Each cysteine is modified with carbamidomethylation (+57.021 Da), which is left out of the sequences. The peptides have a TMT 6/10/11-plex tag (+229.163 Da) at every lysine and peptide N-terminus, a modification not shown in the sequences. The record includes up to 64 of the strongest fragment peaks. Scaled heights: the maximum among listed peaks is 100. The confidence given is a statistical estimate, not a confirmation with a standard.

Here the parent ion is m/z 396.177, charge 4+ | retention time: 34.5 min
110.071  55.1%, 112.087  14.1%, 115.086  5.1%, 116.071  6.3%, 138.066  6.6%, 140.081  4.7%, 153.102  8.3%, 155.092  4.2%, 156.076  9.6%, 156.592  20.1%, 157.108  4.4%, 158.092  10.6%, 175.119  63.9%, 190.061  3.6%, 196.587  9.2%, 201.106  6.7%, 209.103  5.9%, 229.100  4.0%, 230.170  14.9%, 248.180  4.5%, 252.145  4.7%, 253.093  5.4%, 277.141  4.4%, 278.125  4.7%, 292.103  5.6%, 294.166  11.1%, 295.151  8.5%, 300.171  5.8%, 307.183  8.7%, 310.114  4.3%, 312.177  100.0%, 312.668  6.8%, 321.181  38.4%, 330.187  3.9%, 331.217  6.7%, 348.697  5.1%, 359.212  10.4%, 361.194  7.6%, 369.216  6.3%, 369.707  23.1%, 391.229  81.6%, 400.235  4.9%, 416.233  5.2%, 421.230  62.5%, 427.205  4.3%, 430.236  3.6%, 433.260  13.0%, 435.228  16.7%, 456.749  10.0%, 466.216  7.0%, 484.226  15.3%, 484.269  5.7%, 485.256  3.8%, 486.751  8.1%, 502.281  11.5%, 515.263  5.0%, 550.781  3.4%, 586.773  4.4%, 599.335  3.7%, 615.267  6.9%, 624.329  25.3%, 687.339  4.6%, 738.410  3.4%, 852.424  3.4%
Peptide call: EGS[+79.9663]RPMMGDHR
P(correct): 0.99
Mods: phosphorylation on S3
Chemical formula: C57[13C]4H102N20[15N]O22PS2
Theoretical neutral mass: 1580.6792 Da
Share of listed intensity explained: 55%
Protein match: Scaffold attachment factor B2 (SAFB2, Q14151)
Protein positions: 785-795
Organism: Homo sapiens
Measured neutral mass: 1580.679 Da
Order taken from the database: S3-M6
Labelled peaks: 110.07 = imm. H, 112.09 = imm. R-NH3, 156.59 = y2++, 157.11 = y1-H2O+, 158.09 = y1-NH3+, 175.12 = y1+, 201.11 = internal-PM-CO, 229.10 = internal-PM, 230.17 = cleaved tag, 253.09 = internal-DH, 294.17 = y2-H2O+, 295.15 = y2-NH3+, 310.11 = internal-GDH, 312.18 = y2+, 321.18 = b4-H3PO4++, 331.22 = a1+, 359.21 = b1+, 369.71 = b5-H3PO4++, 416.23 = b2+, 427.21 = y3+, 435.23 = b6-H3PO4++, 466.22 = y4-H2O+, 484.23 = y4+, 485.26 = b3-H3PO4+, 586.77 = b9-H3PO4++, 615.27 = y5+, 738.41 = b5-H3PO4+

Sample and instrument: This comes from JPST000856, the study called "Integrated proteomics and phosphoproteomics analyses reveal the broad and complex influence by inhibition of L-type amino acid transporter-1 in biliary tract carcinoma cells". Sample: Homo sapiens. Sample details: strain: HuCCT1; material: biliary tract cancer cells; extract: IMAC phosphopeptide enrichment. Digested with trypsin. The instrument in this experiment was Q Exactive.